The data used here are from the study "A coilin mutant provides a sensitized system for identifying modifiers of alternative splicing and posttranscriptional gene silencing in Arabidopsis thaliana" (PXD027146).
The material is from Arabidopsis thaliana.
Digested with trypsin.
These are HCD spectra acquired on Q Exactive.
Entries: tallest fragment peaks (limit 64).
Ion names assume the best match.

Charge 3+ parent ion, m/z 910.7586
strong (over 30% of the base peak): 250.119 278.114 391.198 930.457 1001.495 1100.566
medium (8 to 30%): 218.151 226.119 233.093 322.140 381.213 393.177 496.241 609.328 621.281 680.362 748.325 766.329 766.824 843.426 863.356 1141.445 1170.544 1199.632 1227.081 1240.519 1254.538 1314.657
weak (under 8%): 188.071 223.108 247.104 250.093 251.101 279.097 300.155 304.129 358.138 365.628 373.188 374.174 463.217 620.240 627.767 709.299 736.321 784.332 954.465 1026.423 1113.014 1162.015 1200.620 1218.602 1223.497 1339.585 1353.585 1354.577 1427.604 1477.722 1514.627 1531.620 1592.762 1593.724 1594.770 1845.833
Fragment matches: y2+ at 218.151; internal-SY-CO at 223.108; internal-SY-H2O at 233.093; a2+ at 250.119; internal-SY at 251.101; b2+ at 278.114; internal-DY at 279.097; internal-AID at 300.155; internal-ASY-H2O at 304.129; internal-ASY at 322.140; internal-N[+0.9840]GGQ at 358.138; b3-H2O+ at 373.188; b3-NH3+ at 374.174; y3+ at 381.213; b3+ at 391.198; internal-ASYA at 393.177; internal-YAID at 463.217; y4+ at 496.241; y5+ at 609.328; y6+ at 680.362; b7+ at 748.325; b13++ at 766.329; b13++ M+1 at 766.824; y7+ at 843.426; y8+ at 930.457; y9+ at 1001.495; y10+ at 1100.566; y21-NH3++ at 1162.015; y21++ at 1170.544; y11+ at 1199.632; y22++ at 1227.081; y12+ at 1314.657; y13+ at 1477.722; y14+ at 1592.762
Candidate peptides:
#1 NYIN[+0.9840]GGQFDKDYDVVASYAIDYAK, 95%
Calculated monoisotopic mass: 2729.2497 Da; Matched intensity: 76%; Bonds covered: 16 of 23; Observed mass: 2729.254 Da; Stretches of unproven order: N1-Y2, N4-Q7, F8-K10, A23-K24